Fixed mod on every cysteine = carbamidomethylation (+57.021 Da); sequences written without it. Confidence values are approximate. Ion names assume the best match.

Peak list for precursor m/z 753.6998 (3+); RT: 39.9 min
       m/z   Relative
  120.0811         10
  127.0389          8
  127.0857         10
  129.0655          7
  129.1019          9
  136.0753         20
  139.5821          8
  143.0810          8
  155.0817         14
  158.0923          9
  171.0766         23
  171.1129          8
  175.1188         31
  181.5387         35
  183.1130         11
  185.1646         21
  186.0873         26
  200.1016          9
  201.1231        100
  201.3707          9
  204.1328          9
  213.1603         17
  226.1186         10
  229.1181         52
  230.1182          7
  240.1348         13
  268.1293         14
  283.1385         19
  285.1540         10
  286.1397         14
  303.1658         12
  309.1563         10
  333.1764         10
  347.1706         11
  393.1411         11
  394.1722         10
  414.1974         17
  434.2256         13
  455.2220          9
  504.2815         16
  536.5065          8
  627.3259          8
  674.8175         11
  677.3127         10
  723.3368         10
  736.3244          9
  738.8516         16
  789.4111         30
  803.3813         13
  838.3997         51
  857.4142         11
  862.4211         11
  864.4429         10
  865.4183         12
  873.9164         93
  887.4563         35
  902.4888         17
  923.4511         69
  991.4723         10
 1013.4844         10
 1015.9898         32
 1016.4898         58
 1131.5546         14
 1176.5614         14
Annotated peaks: 175.1188 (y1 +R), 504.2815 (y4 +ETV), 862.4211 (y8), 991.4723 (y9 +E), 738.8516 (y13++), 838.3997 (y15++ +AQ), 873.9164 (y16++ +A), 923.4511 (y17++ +V), 1015.9898 (y19++ +GQ), 229.1181 (b2 +DL), 286.1397 (b3 +G), 414.1974 (b4 +Q), 158.0923 (y1-NH3), 268.1293 (b3-H2O), 201.1231 (a2), 129.0655 (int GA), 143.0810 (int AA), 171.1129 (int LG), 186.0873 (int GQ), 200.1016 (int AQ), 285.1540 (int GQV), 1016.4898 (y19++ isotope)
Proposed sequence: DLGQVAAQEAEREGATEETVR
Confidence in the match: 99%
Other contenders: n/a
Molecular formula: C91H151N29O38
Explained intensity: 54%
Cleavages seen: 10 of 20
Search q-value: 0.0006
From protein: Methylthioribose-1-phosphate isomerase (Mri1, Q9CQT1)
Organism: Mus musculus
Measured neutral mass: 2258.078 Da

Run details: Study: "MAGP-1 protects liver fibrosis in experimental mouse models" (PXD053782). Sample source (organism): Mus musculus. Enzyme used for proteolysis: trypsin. Fragment spectra were generated by HCD and measured on LTQ Orbitrap Elite.